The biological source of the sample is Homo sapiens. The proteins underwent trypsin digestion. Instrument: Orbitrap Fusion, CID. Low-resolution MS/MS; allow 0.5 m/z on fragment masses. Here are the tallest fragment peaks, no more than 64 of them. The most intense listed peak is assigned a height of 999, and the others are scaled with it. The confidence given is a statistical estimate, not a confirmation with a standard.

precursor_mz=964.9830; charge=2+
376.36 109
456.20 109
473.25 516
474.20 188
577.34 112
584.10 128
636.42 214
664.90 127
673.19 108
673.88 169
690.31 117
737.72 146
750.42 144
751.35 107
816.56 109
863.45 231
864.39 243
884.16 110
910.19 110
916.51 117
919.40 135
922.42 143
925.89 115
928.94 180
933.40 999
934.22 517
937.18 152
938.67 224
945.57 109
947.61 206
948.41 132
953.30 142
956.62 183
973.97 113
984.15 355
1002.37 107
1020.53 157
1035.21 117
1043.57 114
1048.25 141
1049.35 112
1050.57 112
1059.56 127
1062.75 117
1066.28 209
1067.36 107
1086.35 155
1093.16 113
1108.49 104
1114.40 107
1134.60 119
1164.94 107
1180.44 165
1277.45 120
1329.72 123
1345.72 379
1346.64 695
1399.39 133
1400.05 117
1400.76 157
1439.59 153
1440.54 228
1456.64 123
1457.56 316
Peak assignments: y2 473.25; y10 1345.72; y5 863.45; y3 636.42; b9 1066.28; y2 13C 474.20; b12-NH3 1439.59; y4 750.42; b4 584.10; b12 1456.64; b7 910.19; y1 376.36; b3 456.20; b9 13C 1067.36
Putative peptide: YYEQPDNGVLNYPK[TMT6plex]
Reliability: near certain, 99%
Other candidates: nothing close
Chemical formula: C86[13C]4H130N19[15N]O27
Error: -0.2 ppm
Share of listed intensity explained: 23%
Protein's organism: Homo sapiens
Neutral mass: 1927.951 Da
Order taken from the database: Y1-E3, P5-N7, G8-V9